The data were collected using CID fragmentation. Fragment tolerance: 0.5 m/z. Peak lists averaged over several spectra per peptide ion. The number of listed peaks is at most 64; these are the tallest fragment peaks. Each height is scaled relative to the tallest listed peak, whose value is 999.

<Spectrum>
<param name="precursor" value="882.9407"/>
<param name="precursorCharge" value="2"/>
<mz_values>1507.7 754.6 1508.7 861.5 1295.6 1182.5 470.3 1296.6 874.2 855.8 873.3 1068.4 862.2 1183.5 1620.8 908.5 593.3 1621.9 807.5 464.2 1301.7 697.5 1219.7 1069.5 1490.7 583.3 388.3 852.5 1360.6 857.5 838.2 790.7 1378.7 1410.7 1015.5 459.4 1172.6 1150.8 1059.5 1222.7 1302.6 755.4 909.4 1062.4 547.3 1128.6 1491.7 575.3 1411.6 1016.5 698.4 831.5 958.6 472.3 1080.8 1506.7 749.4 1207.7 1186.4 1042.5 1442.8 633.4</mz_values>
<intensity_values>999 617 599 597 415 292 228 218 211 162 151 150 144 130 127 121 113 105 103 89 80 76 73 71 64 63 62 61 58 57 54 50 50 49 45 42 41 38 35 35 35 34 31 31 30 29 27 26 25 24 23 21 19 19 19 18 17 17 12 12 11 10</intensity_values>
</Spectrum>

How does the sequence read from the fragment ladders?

With a charge of 2+, the precursor at m/z 882.9407 amounts to 1763.867 Da as a neutral molecule.

Series: y; read from: C-terminus; start: water plus a proton (19.018):
y ion 464.2: +445.2 = a stretch that the mass alone does not identify
y ion 593.3: +129.1 = E
y ion 807.5: +214.2 = a gap consistent with D + V, or L/I + T
y ion 908.5: +101.0 = T
y ion 1068.4: +159.9 = a gap consistent with C + G
y ion 1182.5: +114.1 = N
y ion 1295.6: +113.1 = L/I
y ion 1410.7: +115.1 = D
y ion 1507.7: +97.0 = P
Step from the last y ion to MH+: 257.2 = L/I with the terminal +144.10

Take a proton (1.007) as the start and read the b series from the N-terminus:
b ion 470.3: +469.3 = a stretch that the mass alone does not identify
b ion 583.3: +113.0 = L/I
b ion 697.5: +114.2 = N
b ion 857.5: +160.0 = a gap consistent with C + G
b ion 958.6: +101.1 = T
b ion 1059.5: +100.9 = T
b ion 1172.6: +113.1 = L/I
b ion 1301.7: +129.1 = E
What remains between the final b ion and the whole peptide (MH+, less water)? 445.2 = a stretch that the mass alone does not identify

These singly charged ions give only part of the sequence: [+144.1021]-LPDLN(160.0 Da)TTLE(445.2 Da). Each L may be isoleucine.

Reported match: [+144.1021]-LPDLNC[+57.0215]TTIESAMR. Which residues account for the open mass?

160.0 Da is C[+57.0215], whose residues add up to 160.031.
445.2 Da is SAMR, whose residues add up to 445.211.
Total: 1763.867 Da calculated, 1763.867 Da from the precursor.

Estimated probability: 0.99
Peak labels: 464.2 = y4 | 593.3 = y5 | 807.5 = y7 | 908.5 = y8 | 1068.4 = y9 | 1182.5 = y10 | 1295.6 = y11 | 1410.7 = y12 | 1507.7 = y13 | 754.6 = y13(2+) | 470.3 = b3 | 583.3 = b4 | 697.5 = b5 | 857.5 = b6 | 958.6 = b7 | 1059.5 = b8 | 1172.6 = b9 | 1301.7 = b10 | 575.3 = y5-H2O | 1490.7 = y13-NH3 | 1042.5 = b8-NH3 | 1442.8 = b12-NH3 | 1360.6 = a11 | 874.2 = p-H2O(2+) | 698.4 = b5+i | 909.4 = y8+i | 1069.5 = y9+i | 1183.5 = y10+i | 1296.6 = y11+i | 1302.6 = b10+i | 1411.6 = y12+i | 1491.7 = y13-NH3+i | 1508.7 = y13+i